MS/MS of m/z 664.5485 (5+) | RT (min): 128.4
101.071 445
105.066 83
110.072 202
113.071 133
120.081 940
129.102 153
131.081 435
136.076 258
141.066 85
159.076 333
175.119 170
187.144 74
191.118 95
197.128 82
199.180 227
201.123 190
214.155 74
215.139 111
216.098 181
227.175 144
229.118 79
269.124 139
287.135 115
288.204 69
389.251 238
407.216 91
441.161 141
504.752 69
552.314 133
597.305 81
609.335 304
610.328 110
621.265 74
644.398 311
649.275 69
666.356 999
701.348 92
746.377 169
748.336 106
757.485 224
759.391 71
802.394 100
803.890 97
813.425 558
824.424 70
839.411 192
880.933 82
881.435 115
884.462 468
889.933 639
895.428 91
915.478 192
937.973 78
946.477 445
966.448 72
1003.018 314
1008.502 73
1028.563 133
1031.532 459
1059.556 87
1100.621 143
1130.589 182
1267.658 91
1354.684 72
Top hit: ASQLTNEKDTLILITADHSHVFAFGGYTLR
Confidence: confident
Lower-ranked matches: none in contention
Formula: C149H232N40O46
Theoretical neutral mass: 3317.7044 Da
Explained intensity: 76%
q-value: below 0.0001
Source protein: Alkaline phosphatase (Alpi, F8VPQ6)
Precursor neutral mass: 3317.706 Da
Interpreted peaks: 666.356 = y6; 120.081 = Imm-F; 889.933 = y16 2+; 813.425 = y7; 884.462 = y8; 1031.532 = y9; 946.477 = y17 2+; 101.071 = Imm-Q; 131.081 = a2; 159.076 = b2; 1003.018 = y18 2+; 609.335 = y5; 136.076 = Imm-Y; 389.251 = y3; 199.180 = int. LI-CO; 110.072 = Imm-H; 839.411 = y15 2+; 1130.589 = y10; 216.098 = int. SQ; 175.119 = y1; 746.377 = y13 2+; 227.175 = int. LI; 269.124 = b3-H2O; 552.314 = y4; 287.135 = b3; 881.435 = y16-H2O 2+ isotope; 215.139 = int. LT; 803.890 = y14 2+; 407.216 = y7 2+; 1267.658 = y11; 1059.556 = y19 2+; 141.066 = b2-H2O; 880.933 = y16-H2O 2+; 197.128 = int. LT-H2O; 187.144 = int. LT-CO; 1354.684 = y12; 288.204 = y2

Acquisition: The sample material stems from Mus musculus. Digestion protease: trypsin.